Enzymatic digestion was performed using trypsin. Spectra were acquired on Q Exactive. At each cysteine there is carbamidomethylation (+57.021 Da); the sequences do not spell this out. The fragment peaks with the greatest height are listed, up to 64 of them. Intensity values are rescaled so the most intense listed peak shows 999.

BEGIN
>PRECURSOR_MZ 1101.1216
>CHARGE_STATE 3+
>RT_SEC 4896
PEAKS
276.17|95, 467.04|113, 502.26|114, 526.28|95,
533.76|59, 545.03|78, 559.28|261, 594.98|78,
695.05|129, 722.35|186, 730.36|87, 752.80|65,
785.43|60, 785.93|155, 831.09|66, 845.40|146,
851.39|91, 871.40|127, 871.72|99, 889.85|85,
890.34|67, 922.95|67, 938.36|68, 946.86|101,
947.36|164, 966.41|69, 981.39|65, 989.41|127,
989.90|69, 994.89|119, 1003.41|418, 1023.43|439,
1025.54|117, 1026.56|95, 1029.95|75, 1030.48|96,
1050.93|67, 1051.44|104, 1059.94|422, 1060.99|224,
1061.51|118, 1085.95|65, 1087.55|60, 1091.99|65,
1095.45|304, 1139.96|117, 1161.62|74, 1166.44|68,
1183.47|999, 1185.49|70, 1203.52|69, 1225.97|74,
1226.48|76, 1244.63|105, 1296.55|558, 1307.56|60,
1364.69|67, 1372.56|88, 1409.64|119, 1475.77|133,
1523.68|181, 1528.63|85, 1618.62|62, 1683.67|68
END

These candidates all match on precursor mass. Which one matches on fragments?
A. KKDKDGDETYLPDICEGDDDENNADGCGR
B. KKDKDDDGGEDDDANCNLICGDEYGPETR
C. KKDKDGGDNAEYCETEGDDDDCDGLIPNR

B. How many b and y ions does each candidate match? 0 for A, 22 for B and 0 for C.

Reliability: 99%
Fragment ions:
276.17	y2
502.26	y4
559.28	y5
722.35	y6
730.36	b6
752.80	b14^2+
845.40	b7
851.39	y7
889.85	b16^2+
938.36	b17-NH3^2+
946.86	b17^2+
947.36	b17^2+ isotope
966.41	y8
994.89	b18-NH3^2+
1003.41	b18^2+
1023.43	y9
1050.93	b19-H2O^2+
1051.44	b19-NH3^2+
1059.94	b19^2+
1095.45	p-NH3^3+
1139.96	b20^2+
1166.44	y10-NH3
1183.47	y10
1185.49	b11-H2O
1203.52	b11
1225.97	b22^2+
1296.55	y11
1409.64	y12
1523.68	y13
1618.62	b15